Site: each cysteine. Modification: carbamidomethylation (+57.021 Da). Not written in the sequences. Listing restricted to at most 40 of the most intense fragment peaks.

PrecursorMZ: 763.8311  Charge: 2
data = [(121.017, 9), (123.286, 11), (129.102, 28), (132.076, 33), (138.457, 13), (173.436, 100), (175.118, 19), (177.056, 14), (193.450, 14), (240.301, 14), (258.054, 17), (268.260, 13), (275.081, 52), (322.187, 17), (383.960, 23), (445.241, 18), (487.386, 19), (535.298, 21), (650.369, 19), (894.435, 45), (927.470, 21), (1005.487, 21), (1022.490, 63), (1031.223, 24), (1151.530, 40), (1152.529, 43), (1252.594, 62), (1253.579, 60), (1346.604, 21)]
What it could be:
1. NCTEQETENVFR | very high, 99%
Mods: only the fixed ones; Molecular formula: C61H95N19O25S; Monoisotopic mass: 1525.6467 Da; Precursor error: +0.6 ppm; Backbone bonds with an ion: 7 of 11; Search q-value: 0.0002; Protein: X-linked retinitis pigmentosa GTPase regulator (Rpgr, Q9R0X5); Taxon: Mus musculus; Observed mass: 1525.648 Da; Residues whose order the peaks leave open: N1-C2, E6-E8, N9-V10
Ions assigned: 175.118 [y1]; 258.054 [b2-NH3]; 275.081 [b2]; 322.187 [y2]; 535.298 [y4]; 894.435 [y7]; 1022.490 [y8]; 1151.530 [y9]; 1152.529 [y9 iso1]

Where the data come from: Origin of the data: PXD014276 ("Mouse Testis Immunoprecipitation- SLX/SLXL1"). Sample source (organism): Mus musculus. Proteins were digested with trypsin. Fragmented using HCD.